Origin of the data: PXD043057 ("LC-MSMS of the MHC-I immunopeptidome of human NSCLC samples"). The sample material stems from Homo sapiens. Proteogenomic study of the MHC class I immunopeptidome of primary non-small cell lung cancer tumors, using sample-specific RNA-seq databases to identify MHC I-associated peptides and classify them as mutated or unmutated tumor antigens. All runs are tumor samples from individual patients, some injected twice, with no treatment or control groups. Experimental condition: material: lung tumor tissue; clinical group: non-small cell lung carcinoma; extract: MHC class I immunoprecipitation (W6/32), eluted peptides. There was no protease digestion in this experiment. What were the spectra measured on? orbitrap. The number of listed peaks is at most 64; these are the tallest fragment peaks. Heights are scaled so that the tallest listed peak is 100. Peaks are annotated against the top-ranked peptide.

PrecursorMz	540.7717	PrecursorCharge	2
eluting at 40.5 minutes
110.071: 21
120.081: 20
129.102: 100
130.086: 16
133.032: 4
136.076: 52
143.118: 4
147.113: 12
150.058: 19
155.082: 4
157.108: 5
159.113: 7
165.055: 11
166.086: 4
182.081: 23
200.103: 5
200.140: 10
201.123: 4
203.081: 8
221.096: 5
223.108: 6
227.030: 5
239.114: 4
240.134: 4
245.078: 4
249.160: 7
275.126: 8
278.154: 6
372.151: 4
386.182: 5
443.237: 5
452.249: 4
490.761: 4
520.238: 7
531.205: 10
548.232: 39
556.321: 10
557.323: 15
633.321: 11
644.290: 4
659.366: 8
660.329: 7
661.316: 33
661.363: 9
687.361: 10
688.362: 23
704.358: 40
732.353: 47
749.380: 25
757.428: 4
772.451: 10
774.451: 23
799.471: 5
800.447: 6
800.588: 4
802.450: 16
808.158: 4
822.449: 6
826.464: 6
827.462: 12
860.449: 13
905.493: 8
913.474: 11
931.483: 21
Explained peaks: 150.058 y1; 221.096 y2; 520.238 a4; 531.205 b4-NH3; 548.232 b4; 633.321 a5; 644.290 b5-NH3; 661.316 b5; 704.358 a6; 732.353 b6; 860.449 b7; 913.474 b8-H2O; 931.483 b8
Possible identities:
1. RMMEIAKAM: 99%
Molecular formula: C44H81N13O12S3 | Error: -0.1 ppm | Cleavages seen: 5 of 8 | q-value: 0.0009 | Protein's organism: Homo sapiens | Neutral mass: 1079.529 Da | Order not shown by the fragments: R1-E4